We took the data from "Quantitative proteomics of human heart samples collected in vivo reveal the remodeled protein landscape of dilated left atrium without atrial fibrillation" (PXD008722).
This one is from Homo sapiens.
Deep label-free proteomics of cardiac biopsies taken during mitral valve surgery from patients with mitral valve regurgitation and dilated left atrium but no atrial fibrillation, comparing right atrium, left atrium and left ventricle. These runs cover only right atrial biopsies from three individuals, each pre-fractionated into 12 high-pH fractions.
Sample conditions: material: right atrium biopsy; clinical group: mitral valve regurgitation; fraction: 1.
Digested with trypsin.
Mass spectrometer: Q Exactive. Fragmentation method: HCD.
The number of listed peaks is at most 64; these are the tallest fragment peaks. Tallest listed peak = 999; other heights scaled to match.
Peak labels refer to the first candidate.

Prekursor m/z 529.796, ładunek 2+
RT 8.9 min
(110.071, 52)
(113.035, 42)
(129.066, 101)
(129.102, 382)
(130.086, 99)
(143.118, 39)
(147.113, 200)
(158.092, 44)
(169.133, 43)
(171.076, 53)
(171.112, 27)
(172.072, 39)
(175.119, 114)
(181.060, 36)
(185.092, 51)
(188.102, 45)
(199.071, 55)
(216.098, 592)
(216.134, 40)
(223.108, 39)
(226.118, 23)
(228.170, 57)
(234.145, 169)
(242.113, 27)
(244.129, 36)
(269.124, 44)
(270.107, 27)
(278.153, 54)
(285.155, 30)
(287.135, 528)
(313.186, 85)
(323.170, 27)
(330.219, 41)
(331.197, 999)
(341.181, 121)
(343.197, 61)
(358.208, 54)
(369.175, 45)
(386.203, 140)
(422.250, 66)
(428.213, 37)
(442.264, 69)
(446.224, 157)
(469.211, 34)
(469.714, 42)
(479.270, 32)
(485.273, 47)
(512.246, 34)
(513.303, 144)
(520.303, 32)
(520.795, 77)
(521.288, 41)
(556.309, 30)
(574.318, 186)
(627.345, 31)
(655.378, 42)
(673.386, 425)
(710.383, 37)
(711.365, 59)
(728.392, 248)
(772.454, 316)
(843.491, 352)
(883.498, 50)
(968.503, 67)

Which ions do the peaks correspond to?
y1-H2O 129.102, y1-NH3 130.086, internal AV-CO 143.118, y1 147.113, internal AV 171.112, internal PS 185.092, a2 188.102, b2-NH3 199.071, b2 216.098, y2-H2O 216.134, internal VK 228.170, y2 234.145, internal KD 244.129, b3-H2O 269.124, b3-NH3 270.107, internal NAV 285.155, b3 287.135, y3-H2O 313.186, y3 331.197, internal KDP 341.181, internal VKD 343.197, a4 358.208, b4-NH3 369.175, b4 386.203, y8 2+ 422.250, y4-H2O 428.213, internal VVKD 442.264, y4 446.224, y9 2+ 479.270, b5 485.273, p-H2O 2+ 520.795, y5-H2O 556.309, y5 574.318, y6-H2O 655.378, y6 673.386, b7-H2O 710.383, b7-NH3 711.365, b7 728.392, y7 772.454, y8 843.491

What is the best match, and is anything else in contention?
TNAVVKDPSK
Assignment confidence: confident, 99%

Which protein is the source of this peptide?
Laminin subunit alpha-2 (LAMA2, P24043), residues 2079 to 2088.

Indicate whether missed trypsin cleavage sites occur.
1, namely after K6.

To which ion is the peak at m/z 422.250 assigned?
The peak at m/z 422.250 is assigned to y8 2+, which represents the last 8 residues (AVVKDPSK), charge 2+.

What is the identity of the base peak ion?
The identity of the m/z 331.197 peak is y3: the last 3 residues (PSK), charge 1+.